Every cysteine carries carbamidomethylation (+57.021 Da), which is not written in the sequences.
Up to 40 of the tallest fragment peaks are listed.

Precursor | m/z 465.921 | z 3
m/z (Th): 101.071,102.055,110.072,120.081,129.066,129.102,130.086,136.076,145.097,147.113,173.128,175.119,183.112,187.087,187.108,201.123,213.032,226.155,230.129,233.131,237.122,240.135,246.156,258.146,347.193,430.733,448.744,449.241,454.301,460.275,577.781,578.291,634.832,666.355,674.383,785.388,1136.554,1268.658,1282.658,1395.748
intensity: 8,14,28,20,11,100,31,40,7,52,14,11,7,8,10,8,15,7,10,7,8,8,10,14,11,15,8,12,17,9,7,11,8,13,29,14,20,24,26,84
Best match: LKEEHDALLAEK
Conf.: confident
Alternatives: none in contention
Mods: none | Intensity explained: 54% | Bonds covered: 6 of 11 | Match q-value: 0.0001 | Protein match: threonine--tRNA ligase (tars1, A8KC60) | Protein positions: 59-70 | Taxon: Danio rerio | Measured neutral mass: 1394.741 Da
Annotation:
102.055: immonium E
110.072: immonium H
129.102: y(1)-H2O
130.086: y(1)-NH3
147.113: y(1)
258.146: y(2)-H2O
347.193: y(3)
448.744: y(8) 2+
460.275: y(4)
577.781: y(10) 2+
1136.554: y(10)-H2O
1282.658: y(11)
1395.748: prec

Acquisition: This sample is of Danio rerio origin. Recorded for this sample: material: larval heads. Protein digestion was performed with trypsin. Measurements were performed with Q Exactive as the instrument. Charge deconvolution was applied to those fragments whose charge was readable.